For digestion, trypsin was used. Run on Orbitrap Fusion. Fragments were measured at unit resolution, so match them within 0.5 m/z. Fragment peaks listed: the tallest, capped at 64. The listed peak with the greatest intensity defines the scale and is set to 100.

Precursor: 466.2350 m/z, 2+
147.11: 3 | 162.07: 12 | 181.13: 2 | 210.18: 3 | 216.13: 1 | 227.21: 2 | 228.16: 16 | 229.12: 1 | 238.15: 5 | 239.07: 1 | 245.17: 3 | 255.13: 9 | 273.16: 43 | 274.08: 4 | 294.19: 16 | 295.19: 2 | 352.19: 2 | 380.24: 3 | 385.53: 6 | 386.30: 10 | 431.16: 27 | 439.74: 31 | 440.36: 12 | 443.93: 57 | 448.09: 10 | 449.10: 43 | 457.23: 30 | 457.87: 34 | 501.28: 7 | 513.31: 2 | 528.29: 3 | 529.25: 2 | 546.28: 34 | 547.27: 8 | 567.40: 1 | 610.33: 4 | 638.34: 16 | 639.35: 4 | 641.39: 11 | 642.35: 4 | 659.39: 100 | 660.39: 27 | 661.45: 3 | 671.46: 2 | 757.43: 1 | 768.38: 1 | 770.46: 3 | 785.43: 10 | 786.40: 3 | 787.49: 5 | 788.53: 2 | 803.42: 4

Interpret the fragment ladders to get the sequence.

A neutral mass of 930.455 Da follows from the precursor at m/z 466.2350 with charge 2+.

y ions read from the C-terminal end; the starting point is water plus a proton (19.018):
y1 147.11: +128.09 = K/Q
y2 294.19: +147.08 = F
y3 431.16: +136.97 = H
y4 546.28: +115.12 = D
y5 659.39: +113.11 = L/I
y6 787.49: +128.10 = K/Q
What remains between the final y ion and the whole peptide (MH+)? 143.97 = S with the terminal +57.02

Reading the b ions from the N-terminus, with a proton (1.007) as the start:
b? 273.16: +272.15 = a gap that this step does not resolve
b? 386.30: +113.14 = L/I
b? 501.28: +114.98 = D
b? 638.34: +137.06 = H
b? 785.43: +147.09 = F
The whole peptide (MH+ - H2O) lies 128.02 above the last b ion, matching K/Q

We match the spectrum to [Carbamidomethyl]-SQIDHFK, calculated mass 930.456 Da. These steps cannot tell L from I or K from Q.

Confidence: 85%
What each peak is:
| m/z | ion |
|---|---|
| 659.39 | y5 |
| 273.16 | b2 |
| 546.28 | y4 |
| 457.23 | p-H2O²⁺ |
| 431.16 | y3 |
| 660.39 | y5 isotope |
| 638.34 | b5 |
| 294.19 | y2 |
| 641.39 | y5-H2O |
| 785.43 | b6 |
| 386.30 | b3 |
| 255.13 | b2-H2O |
| 547.27 | y4 isotope |
| 501.28 | b4 |
| 787.49 | y6 |
| 639.35 | b5 isotope |
| 610.33 | a5 |
| 528.29 | y4-H2O |
| 770.46 | y6-NH3 |
| 147.11 | y1 |
| 245.17 | a2 |
| 786.40 | b6 isotope |
| 788.53 | y6 isotope |
| 768.38 | b6-NH3 |